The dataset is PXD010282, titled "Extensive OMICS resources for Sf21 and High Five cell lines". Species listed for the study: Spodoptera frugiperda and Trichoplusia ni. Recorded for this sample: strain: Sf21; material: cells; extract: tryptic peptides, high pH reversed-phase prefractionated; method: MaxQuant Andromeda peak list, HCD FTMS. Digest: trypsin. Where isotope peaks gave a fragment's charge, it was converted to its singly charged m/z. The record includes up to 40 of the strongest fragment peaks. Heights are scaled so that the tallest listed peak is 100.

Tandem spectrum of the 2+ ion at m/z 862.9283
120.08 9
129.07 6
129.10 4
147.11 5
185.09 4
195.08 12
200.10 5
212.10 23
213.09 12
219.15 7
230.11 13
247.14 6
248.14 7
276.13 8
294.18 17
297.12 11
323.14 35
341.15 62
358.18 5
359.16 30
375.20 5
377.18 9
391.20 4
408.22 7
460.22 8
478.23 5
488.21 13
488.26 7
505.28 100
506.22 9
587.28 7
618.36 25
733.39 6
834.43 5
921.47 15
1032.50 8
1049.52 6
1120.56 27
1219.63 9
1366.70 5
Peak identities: 147.11: y1, 294.18: y2, 408.22: y3, 505.28: y4, 618.36: y5, 733.39: y6, 834.43: y7, 921.47: y8, 1049.52: y9, 1120.56: y10, 1219.63: y11, 1366.70: y12, 359.16: b3, 506.22: b4, 129.10: y1-18, 391.20: y3-17, 488.26: y4-17, 1032.50: y9-17, 213.09: b2-18, 341.15: b3-18, 488.21: b4-18, 587.28: b5-18, 478.23: a4, 200.10: internal AQ, 212.10: internal PN, 219.15: internal FV-28, 230.11: internal TQ, 247.14: internal FV, 248.14: internal QF-28, 276.13: internal QF, 375.20: internal QFV, 377.18: internal TQF, 120.08: immonium F
Putative IDs:
#1 ETQFVAQSTDLPNFK (almost certain, 99%)
Calculated mass: 1723.8417 Da
Error: +0.2 ppm
Bonds covered: 12 of 14